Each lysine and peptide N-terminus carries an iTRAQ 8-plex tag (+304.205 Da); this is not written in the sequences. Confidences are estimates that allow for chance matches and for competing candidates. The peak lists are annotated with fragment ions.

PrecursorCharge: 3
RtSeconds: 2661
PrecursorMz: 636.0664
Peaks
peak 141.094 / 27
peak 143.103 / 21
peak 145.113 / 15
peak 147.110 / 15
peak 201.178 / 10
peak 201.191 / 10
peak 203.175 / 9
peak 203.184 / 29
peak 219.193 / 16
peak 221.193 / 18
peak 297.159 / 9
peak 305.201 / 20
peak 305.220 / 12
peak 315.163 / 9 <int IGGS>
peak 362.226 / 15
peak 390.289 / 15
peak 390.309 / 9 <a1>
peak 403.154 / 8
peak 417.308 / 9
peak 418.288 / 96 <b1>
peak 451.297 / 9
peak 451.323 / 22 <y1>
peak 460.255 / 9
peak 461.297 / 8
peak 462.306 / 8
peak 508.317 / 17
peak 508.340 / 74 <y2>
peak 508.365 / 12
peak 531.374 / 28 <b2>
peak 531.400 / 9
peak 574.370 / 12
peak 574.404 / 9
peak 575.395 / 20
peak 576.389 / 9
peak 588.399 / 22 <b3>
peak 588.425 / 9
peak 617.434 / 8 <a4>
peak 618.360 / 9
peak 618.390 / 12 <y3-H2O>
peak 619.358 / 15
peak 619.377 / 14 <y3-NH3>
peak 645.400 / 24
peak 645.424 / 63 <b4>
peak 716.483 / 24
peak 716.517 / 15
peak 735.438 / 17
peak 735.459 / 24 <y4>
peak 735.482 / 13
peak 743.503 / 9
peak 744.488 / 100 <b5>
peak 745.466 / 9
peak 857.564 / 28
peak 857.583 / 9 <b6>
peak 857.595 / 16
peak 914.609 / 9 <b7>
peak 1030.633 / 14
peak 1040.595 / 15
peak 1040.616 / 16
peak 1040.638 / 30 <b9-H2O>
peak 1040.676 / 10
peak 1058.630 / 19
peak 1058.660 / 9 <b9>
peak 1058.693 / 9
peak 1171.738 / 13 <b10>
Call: LIGGVIGGSIVQGK
Confidence: 0.99
Modifications: only the fixed ones; Protein match: Translation initiation factor 2 subunit gamma (eif2g, A0A097QT38); Position in protein: 229-242; Protein's organism: Thermococcus eurythermalis; Neutral mass: 1905.177 Da

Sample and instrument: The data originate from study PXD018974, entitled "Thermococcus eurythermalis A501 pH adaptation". The specimen is from Thermococcus eurythermalis. Experimental condition: strain: A501; material: cells; medium: Thermococcales rich medium; time: mid-exponential phase; mixed conditions: pH 4, pH 7 (control), pH 9; genome: CP008887-CP008888. Protease used: trypsin. Tandem mass spectra were obtained on TripleTOF 5600.